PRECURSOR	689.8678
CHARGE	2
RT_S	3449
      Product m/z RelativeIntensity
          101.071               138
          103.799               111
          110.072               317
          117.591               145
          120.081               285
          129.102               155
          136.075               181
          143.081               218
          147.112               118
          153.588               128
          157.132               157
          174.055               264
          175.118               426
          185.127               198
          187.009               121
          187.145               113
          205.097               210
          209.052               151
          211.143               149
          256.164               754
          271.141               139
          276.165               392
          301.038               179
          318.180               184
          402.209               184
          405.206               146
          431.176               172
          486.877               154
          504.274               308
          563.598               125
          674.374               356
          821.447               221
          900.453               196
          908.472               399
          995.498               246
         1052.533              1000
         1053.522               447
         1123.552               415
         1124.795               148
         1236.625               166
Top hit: AALAGSSFGLVETR
Confidence: firm
Mods: none | Monoisotopic mass: 1377.7252 Da | Mass error: -3.0 ppm | Backbone bonds with an ion: 11 of 13 | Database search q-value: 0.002 | Protein match: Putative Heavy metal efflux system, outer membrane lipoprotein (NITMOv2_2614, A0A0K2GEK0) | Specificity: one end was not made by the enzyme
Ions assigned:
120.081,immonium F
143.081,b2+
157.132,internal AL-CO
175.118,y1+
185.127,internal AL
205.097,internal FG
256.164,b3+
276.165,y2+
318.180,internal FGL
405.206,y3+
504.274,y4+
674.374,y6+
821.447,y7+
908.472,y8+
995.498,y9+
1052.533,y10+
1123.552,y11+

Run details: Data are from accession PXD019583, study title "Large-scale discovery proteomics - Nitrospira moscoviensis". The biological material was derived from Nitrospira moscoviensis. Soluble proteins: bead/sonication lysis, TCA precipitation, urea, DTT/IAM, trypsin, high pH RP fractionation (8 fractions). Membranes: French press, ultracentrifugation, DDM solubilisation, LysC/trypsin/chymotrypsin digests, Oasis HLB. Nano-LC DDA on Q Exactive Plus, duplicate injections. Recorded for this sample: run type: fraction series; strain: M-1; genome: NZ_CP011801.1; material: cells; medium: NOB mineral salts medium with nitrite; setting: membrane bioreactor, steady state; extract: soluble protein fraction, high pH reversed-phase fractionated; fraction: high pH fraction 8. Digest: trypsin.